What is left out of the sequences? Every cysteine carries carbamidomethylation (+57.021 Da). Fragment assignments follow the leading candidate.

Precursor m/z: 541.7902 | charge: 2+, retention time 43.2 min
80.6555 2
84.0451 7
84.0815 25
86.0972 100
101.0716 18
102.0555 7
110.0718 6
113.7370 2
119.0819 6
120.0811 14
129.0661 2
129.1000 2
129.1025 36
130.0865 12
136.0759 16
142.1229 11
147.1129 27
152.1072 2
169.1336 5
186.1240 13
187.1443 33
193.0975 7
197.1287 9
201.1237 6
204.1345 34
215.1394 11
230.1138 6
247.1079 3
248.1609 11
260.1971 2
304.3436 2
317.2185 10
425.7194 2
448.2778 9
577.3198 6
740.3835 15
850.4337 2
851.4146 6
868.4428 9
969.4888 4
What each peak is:
86.0972,imm L/I
129.1025,y1-H2O
187.1443,a2
147.1129,y1
84.0815,imm K-NH3
101.0716,imm Q
136.0759,imm Y
740.3835,y6
130.0865,y1-NH3
215.1394,b2
248.1609,y2
197.1287,b2-H2O
448.2778,y4
868.4428,y7
102.0555,imm E
84.0451,imm E-H2O
201.1237,int SL
577.3198,y5
851.4146,y7-NH3
230.1138,int TQ
969.4888,y8
850.4337,y7-H2O
425.7194,y7-H2O²⁺
Likeliest peptide: LTQYESLTK, 0.99
Modifications: none | Explained intensity: 75% | Cleavages seen: 7 of 8 | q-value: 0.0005 | Precursor neutral mass: 1081.566 Da

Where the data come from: The enzyme used for digestion was trypsin. Instrument used: Q Exactive.